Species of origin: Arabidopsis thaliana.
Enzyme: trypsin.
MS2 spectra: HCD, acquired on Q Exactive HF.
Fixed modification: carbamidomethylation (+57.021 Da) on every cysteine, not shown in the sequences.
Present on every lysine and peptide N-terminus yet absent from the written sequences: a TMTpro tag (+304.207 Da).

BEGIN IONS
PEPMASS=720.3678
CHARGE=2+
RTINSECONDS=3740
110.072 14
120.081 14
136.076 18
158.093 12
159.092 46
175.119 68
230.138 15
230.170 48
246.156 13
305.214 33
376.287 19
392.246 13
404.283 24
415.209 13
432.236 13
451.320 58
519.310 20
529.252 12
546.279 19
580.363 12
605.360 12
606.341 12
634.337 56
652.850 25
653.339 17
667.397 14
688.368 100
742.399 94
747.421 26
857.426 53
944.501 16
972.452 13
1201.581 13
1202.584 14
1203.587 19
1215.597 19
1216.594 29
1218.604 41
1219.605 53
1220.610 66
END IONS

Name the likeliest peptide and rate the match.
1) VDDLM(+15.99)NWAR - confident

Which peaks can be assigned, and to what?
{"158.09": "y1-17", "159.09": "W immonium", "175.12": "y1", "246.16": "y2", "305.21": "cleaved tag", "376.29": "a1", "404.28": "b1", "415.21": "y3-17", "432.24": "y3", "519.31": "b2", "529.25": "y4-17", "546.28": "y4", "606.34": "a3", "634.34": "b3", "688.37": "precursor-64(2+)", "742.40": "y6-64", "747.42": "b4", "857.43": "y7-64", "944.50": "b6-64", "972.45": "y8-64"}